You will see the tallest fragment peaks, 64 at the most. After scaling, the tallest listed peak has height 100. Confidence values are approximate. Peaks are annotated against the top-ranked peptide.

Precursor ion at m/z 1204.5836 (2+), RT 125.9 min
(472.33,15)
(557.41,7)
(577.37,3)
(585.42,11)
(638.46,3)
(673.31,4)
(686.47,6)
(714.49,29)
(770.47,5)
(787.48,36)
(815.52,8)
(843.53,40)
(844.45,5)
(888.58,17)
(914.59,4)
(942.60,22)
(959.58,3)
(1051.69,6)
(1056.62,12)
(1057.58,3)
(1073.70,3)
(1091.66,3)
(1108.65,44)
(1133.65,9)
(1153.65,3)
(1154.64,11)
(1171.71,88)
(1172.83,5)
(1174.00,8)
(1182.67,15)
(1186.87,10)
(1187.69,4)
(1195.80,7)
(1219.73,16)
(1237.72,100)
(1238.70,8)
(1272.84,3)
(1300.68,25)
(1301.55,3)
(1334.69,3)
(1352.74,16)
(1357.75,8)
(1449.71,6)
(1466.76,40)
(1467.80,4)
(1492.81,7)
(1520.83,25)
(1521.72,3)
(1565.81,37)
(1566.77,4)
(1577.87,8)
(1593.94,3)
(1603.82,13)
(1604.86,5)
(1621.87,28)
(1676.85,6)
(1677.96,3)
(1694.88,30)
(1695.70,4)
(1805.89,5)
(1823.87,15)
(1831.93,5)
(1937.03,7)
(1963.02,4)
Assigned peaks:
577.37 → y5
787.48 → y7 +PL
888.58 → y8 +T
1051.69 → y9 +Y
1108.65 → y10 +G
1237.72 → y11 +E
1352.74 → y12 +D
1466.76 → y13 +N
1565.81 → y14 +V
1694.88 → y15 +E
1823.87 → y16 +E
1937.03 → y17 +L
472.33 → b3 +[TMT6plex]-GAN
585.42 → b4 +L
714.49 → b5 +E
843.53 → b6 +E
942.60 → b7 +V
1056.62 → b8 +N
1171.71 → b9 +D
1300.68 → b10 +E
1357.75 → b11 +G
1520.83 → b12 +Y
1621.87 → b13 +T
1831.93 → b15 +PL
1963.02 → b16 +M
770.47 → y7-NH3
1091.66 → y10-NH3
1219.73 → y11-H2O
1334.69 → y12-H2O
1449.71 → y13-NH3
1676.85 → y15-H2O
1805.89 → y16-H2O
1153.65 → b9-H2O
1154.64 → b9-NH3
1603.82 → b13-H2O
557.41 → a4
686.47 → a5
815.52 → a6
914.59 → a7
1492.81 → a12
1593.94 → a13
1195.80 → parent-H2O²⁺
844.45 → b6 iso1
1057.58 → b8 iso1
1172.83 → b9 iso1
1238.70 → y11 iso1
1301.55 → b10 iso1
1467.80 → y13 iso1
1521.72 → b12 iso1
1566.77 → y14 iso1
1677.96 → y15-H2O iso1
1695.70 → y15 iso1
Rank 1: [TMT6plex]-GANLEEVNDEGYTPLMEAAR [very strong]
Molecular formula: C99[13C]4H163N26[15N]O37S
Precursor error: -0.1 ppm
Intensity explained: 92%
Bond coverage: 13 of 19
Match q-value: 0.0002
Taxon: Homo sapiens

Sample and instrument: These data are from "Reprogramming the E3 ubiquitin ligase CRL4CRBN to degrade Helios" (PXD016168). The biological material was derived from Homo sapiens. Urea lysis, reduction/alkylation, methanol/chloroform precipitation, LysC/trypsin digestion, TMT 11-plex labelling, high-pH reversed-phase fractionation into 24 pooled fractions; nanoLC 190 min gradient on Orbitrap Fusion Lumos. Conditions of this sample: run type: fraction series; strain: Jurkat; material: cells; health: T-cell acute lymphoblastic leukemia cell line; time: 4 hours; tmt channels: vehicle (DMSO) x3, ALV1 1 µM, ALV2 1 µM; fraction: 18. Proteolysis: trypsin. How were the spectra acquired? On Orbitrap Fusion Lumos, using CID. Low-resolution MS/MS; allow 0.5 m/z on fragment masses.